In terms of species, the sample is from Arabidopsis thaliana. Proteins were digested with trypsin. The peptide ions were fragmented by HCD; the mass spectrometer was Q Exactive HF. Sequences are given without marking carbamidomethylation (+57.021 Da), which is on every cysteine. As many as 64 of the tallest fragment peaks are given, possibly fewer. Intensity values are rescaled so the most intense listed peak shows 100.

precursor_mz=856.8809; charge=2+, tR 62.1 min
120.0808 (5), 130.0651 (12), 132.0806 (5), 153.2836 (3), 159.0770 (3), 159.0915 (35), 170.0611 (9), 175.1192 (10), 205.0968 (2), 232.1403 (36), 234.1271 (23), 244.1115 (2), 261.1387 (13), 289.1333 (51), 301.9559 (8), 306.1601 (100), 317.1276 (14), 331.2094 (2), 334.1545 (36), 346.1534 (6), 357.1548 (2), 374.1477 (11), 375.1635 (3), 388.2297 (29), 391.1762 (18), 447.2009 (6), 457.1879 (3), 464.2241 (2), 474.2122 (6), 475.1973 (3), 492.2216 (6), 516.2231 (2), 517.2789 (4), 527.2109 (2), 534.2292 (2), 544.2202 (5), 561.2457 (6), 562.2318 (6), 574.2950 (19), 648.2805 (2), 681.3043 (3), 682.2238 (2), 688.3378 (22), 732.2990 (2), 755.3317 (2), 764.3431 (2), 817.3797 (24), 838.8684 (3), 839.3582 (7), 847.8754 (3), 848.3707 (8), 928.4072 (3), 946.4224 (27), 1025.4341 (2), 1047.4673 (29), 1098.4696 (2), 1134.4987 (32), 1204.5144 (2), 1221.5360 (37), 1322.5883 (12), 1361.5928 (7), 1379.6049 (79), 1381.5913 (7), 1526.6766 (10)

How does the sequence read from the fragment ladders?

Since the precursor at m/z 856.8809 has charge 2+, its neutral mass is 1711.747 Da.

The y series goes from the C-terminus, and its starting value is water plus a proton (19.018):
y1 175.1192: +156.1014 = R
y2 232.1403: +57.0211 = G
y3 331.2094: +99.0691 = V
y4 388.2297: +57.0203 = G
y5 517.2789: +129.0492 = E
y6 574.2950: +57.0161 = G
y7 688.3378: +114.0428 = N
y8 817.3797: +129.0419 = E
y9 946.4224: +129.0427 = E
y10 1047.4673: +101.0449 = T
y11 1134.4987: +87.0314 = S
y12 1221.5360: +87.0373 = S
y13 1322.5883: +101.0523 = T
y14 1379.6049: +57.0166 = G
y15 1526.6766: +147.0717 = F
MH+ - last y ion: 186.08 = W

b series, read from the N-terminus, starting from a proton (1.007):
b2 334.1545: +333.1472 = a mass that would fit F + W
b3 391.1762: +57.0217 = G
b4 492.2216: +101.0454 = T

The matched peptide reads WFGTSSTEENGEGVGR and has a calculated mass of 1711.744 Da.

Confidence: very strong
What each peak is: y1 +R at 175.1192 | y2 +G at 232.1403 | y3 +V at 331.2094 | y4 +G at 388.2297 | y5 +E at 517.2789 | y6 +G at 574.2950 | y7 +N at 688.3378 | y8 +E at 817.3797 | y9 +E at 946.4224 | y10 +T at 1047.4673 | y11 +S at 1134.4987 | y12 +S at 1221.5360 | y13 +T at 1322.5883 | y14 +G at 1379.6049 | y15 +F at 1526.6766 | b2 +WF at 334.1545 | b3 +G at 391.1762 | b4 +T at 492.2216 | y9-H2O at 928.4072 | y12-NH3 at 1204.5144 | y14-H2O at 1361.5928 | y14-H2O++ at 681.3043 | y15-NH3++ at 755.3317 | b4-H2O at 474.2122 | b5-H2O at 561.2457 | b6-H2O at 648.2805 | a2 at 306.1601 | precursor-H2O++ at 847.8754 | precursor-NH3++ at 848.3707 | int. GT at 159.0770 | int. FG at 205.0968 | immonium F at 120.0808 | immonium W at 159.0915